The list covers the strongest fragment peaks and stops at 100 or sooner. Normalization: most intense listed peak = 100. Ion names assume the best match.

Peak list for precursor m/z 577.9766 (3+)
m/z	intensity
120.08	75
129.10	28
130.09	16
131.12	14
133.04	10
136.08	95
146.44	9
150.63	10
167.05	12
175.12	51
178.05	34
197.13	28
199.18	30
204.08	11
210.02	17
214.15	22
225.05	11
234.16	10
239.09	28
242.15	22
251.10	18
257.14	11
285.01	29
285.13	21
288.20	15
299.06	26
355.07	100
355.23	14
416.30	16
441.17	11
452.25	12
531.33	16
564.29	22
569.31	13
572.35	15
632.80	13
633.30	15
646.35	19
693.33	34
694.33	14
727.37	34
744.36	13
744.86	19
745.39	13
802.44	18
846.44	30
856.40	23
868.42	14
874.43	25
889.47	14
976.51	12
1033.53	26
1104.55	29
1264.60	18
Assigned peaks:
133.04,imm C(cam)
175.12,y1
199.18,a2
355.23,b3
416.30,y3
531.33,y4
632.80,y12^2
633.30,y12^2+i
646.35,y5
744.36,y14-18^2
744.86,y14-17^2
802.44,y7
889.47,y8
976.51,y9
1033.53,y10
1104.55,y11
1264.60,y12
Ranked matches:
* LLQLC[Carbamidomethyl]AGSSGVDDLKR - 90%
PTMs: carbamidomethylation on C5
Formula: C72H126N22O25S
Theoretical neutral mass: 1730.8985 Da
Share of listed intensity explained: 26%
Backbone bonds with an ion: 11 of 15
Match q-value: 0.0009
Protein: Xylulose kinase (ASPBRDRAFT_206371, A0A1L9ULA2)
Location: 229-244
Taxon: Aspergillus brasiliensis
Observed mass: 1730.908 Da
Residues whose order the peaks leave open: L1-Q3, G10-V11, L14-K15

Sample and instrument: Derived from Aspergillus brasiliensis CBS 101740. Sample conditions: strain: CBS 101740; material: conidia; treatment: untreated control; dose: 0 J/cm2. Proteins were cut into peptides with trypsin. Spectra from Q Exactive HF.